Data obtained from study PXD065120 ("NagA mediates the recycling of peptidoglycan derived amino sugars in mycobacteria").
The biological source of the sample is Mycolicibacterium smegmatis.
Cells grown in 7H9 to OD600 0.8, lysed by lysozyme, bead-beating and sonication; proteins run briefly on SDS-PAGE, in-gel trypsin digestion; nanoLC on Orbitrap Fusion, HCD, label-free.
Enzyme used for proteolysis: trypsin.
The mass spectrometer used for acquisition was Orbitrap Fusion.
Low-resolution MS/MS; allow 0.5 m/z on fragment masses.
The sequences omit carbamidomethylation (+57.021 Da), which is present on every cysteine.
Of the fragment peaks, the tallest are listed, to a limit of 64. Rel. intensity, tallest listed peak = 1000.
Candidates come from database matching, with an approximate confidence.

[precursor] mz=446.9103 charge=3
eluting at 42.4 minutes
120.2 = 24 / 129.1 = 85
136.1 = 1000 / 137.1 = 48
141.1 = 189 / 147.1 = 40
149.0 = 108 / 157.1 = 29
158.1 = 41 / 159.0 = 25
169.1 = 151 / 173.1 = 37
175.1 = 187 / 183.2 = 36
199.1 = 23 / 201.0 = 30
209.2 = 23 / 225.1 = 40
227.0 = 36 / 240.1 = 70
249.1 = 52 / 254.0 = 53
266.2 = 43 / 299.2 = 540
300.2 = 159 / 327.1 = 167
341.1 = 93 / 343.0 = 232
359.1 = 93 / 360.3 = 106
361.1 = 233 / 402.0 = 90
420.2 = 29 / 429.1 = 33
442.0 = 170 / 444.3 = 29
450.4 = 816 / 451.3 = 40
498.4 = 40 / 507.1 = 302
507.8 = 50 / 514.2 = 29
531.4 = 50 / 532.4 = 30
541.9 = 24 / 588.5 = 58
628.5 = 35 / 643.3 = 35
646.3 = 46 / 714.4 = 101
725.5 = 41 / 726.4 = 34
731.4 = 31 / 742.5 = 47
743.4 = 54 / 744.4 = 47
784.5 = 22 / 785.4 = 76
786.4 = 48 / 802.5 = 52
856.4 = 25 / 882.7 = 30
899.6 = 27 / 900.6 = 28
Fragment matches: y1 +R = 175.1, y3 +LR = 444.3, y4 +S = 531.4, y6 +AE = 731.4, y7 +A = 802.5, y7 2+ = 402.0, y8 +P = 899.6, y8 2+ = 450.4, y9 2+ +L = 507.1, y10 2+ +Y = 588.5, b2 +YY = 327.1, y6-NH3 = 714.4, a2 = 299.2, Y immonium = 136.1
Suggested sequence: YYLPAAESLRR, 0.99
Mods: none
Monoisotopic mass: 1337.7092 Da
Matched intensity: 53%
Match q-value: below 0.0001
From protein: glycogen phosphorylase (MSMEG_4915, A0R1Y2)
Residues: 717-727
Organism: Mycolicibacterium smegmatis
Neutral mass: 1337.709 Da